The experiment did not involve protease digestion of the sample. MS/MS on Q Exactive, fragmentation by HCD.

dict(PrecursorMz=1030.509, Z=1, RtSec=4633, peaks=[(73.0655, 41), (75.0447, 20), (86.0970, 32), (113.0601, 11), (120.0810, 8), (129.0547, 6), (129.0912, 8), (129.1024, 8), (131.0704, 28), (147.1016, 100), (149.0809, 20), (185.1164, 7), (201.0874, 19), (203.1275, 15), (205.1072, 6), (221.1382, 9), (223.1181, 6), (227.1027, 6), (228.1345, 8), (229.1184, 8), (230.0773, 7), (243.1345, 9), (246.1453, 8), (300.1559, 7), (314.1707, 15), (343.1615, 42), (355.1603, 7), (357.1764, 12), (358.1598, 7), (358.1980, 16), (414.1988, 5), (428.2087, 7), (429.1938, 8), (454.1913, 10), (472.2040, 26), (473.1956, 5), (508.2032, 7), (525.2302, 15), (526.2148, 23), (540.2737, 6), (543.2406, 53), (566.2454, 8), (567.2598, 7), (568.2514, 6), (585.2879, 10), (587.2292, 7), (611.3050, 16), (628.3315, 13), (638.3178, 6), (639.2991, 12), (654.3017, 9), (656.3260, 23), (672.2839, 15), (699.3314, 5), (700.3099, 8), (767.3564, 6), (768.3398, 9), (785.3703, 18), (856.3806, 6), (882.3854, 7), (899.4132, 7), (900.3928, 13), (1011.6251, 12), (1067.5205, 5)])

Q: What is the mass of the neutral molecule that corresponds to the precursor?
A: 1029.502 Da, obtained as 1 × (m/z − 1.00728).

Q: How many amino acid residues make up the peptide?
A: The peptide has 9 residues.

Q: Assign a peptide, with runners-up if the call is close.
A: AEINDLENL (98%)

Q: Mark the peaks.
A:
86.0970 Imm-L/I
201.0874 b2
228.1345 y2-H2O
246.1453 y2
314.1707 b3
343.1615 int IND
357.1764 y3-H2O
358.1598 int DLE
472.2040 int EIND
525.2302 b5-H2O
526.2148 b5-NH3
543.2406 b5
585.2879 y5-H2O
628.3315 a6
638.3178 b6-H2O
639.2991 b6-NH3
656.3260 b6
699.3314 y6-H2O
700.3099 y6-NH3
767.3564 b7-H2O
768.3398 b7-NH3
785.3703 b7
882.3854 b8-NH3
899.4132 b8

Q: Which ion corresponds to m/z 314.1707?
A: m/z 314.1707 represents b3, namely the first 3 residues (AEI), charge 1+.

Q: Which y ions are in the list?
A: y2.

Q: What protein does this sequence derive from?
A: Dual specificity mitogen-activated protein kinase kinase 7 (MAP2K7, O14733), residues 115 to 123.